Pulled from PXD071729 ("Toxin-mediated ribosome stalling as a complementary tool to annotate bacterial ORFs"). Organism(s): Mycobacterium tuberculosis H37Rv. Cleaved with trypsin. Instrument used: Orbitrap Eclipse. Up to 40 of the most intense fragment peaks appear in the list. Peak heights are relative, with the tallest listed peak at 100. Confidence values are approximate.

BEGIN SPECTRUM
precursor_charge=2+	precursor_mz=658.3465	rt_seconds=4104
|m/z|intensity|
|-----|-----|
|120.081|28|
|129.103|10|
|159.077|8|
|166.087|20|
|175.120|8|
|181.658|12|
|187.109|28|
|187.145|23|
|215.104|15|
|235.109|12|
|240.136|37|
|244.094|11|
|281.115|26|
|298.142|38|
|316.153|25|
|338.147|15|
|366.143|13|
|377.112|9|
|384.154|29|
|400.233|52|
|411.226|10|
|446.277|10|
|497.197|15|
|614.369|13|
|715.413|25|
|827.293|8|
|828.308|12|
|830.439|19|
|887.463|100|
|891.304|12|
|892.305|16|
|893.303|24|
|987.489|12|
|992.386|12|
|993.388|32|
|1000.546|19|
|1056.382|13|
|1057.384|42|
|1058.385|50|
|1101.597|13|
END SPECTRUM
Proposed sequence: DVTIGDTTIPAGR [99%]
Modifications: none; Backbone bonds with an ion: 8 of 12; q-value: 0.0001; From protein: Cytochrome P450 130 (cyp130, P9WPN5); Position in protein: 300-312; Observed mass: 1314.678 Da
Annotation:
- y1, 175.120
- a2, 187.109
- b2, 215.104
- b3-H2O, 298.142
- b3, 316.153
- y4, 400.233
- b4-H2O, 411.226
- y6, 614.369
- y7, 715.413
- y8, 830.439
- y9, 887.463
- y10, 1000.546
- y11, 1101.597